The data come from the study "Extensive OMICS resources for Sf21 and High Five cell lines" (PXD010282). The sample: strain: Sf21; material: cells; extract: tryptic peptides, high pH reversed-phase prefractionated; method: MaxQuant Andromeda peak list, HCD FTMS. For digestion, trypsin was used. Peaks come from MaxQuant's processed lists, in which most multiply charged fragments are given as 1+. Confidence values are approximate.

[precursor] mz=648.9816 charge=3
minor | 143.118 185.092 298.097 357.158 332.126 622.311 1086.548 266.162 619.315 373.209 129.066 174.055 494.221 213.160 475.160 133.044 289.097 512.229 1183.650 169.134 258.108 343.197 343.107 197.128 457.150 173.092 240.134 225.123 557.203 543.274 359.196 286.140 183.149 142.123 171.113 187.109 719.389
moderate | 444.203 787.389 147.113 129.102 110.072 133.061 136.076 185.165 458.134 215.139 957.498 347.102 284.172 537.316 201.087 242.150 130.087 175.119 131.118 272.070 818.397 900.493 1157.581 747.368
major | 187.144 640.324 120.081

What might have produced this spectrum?
1) TIQC(cam)ADVAEGLFPVC(cam)HK: confident

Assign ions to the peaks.
110.072 → imm H
120.081 → imm F
129.102 → y1-H2O+
130.087 → y1-NH3+
133.044 → imm C(cam)
143.118 → internal VA-CO
147.113 → y1+
171.113 → internal VA
173.092 → internal AE-CO
187.144 → a2+
197.128 → b2-H2O+
201.087 → internal AE
215.139 → b2+
242.150 → internal IQ
258.108 → internal AEG
266.162 → y2-H2O+
284.172 → y2+
286.140 → internal ADV
289.097 → internal QC(cam)
298.097 → internal C(cam)H
343.197 → b3+
347.102 → internal C(cam)AD
357.158 → internal PVC(cam)
444.203 → y3+
475.160 → internal QC(cam)AD
494.221 → internal PVC(cam)H
543.274 → y4+
640.324 → y5+
787.389 → y6+
957.498 → y8+
1086.548 → y9+
1157.581 → y10+

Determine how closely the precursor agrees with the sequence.
The calculated value is m/z 648.9817, and the resulting error is -0.2 ppm.

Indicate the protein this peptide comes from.
SFRICE_024677 (SFRICE_024677, A0A2H1X3W3, Spodoptera frugiperda), residues 1784 to 1800 (shared; other genes: 1).